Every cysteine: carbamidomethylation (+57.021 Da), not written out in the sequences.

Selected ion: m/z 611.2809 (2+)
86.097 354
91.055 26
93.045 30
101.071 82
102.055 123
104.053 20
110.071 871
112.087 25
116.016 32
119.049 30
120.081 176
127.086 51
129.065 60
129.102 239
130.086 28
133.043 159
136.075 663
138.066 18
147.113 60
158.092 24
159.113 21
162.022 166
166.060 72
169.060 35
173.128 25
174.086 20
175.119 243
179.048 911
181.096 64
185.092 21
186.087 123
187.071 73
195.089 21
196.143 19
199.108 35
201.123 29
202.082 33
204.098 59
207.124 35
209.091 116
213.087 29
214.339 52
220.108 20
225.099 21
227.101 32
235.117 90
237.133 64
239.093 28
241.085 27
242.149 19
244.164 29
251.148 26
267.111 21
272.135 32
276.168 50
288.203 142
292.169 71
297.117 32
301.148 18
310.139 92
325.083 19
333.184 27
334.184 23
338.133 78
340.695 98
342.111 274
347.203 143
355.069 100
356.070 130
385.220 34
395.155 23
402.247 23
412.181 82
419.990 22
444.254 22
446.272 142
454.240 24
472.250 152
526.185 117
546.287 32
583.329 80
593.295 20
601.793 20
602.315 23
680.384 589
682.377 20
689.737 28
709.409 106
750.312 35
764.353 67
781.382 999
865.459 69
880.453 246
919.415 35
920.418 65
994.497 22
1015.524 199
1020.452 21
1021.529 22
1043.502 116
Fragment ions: 179.048 y1; 342.111 y2; 750.312 y6; 272.135 b2; 385.220 b3; 472.250 b4; 781.382 b7; 880.453 b8; 454.240 b4-H2O; 764.353 b7-NH3; 444.254 a4; 310.139 int(PPD); 86.097 imm L/I; 112.087 imm R-NH3; 133.043 imm C(cam); 136.075 imm Y
Candidates:
1) RDISPPDVYC: very high
Formula: C52H80N14O18S; Intensity explained: 39%; Bonds covered: 6 of 9; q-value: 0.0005; From protein: C-type lectin domain-containing protein (DPMN_099167, A0A9D4R663); Protein's organism: Dreissena polymorpha; Order not fixed by the main ion series: R1-D2, P5-D7

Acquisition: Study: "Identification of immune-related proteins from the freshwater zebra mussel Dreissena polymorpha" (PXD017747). organism=Dreissena polymorpha. The digestion used trypsin. Instrument | Q Exactive HF.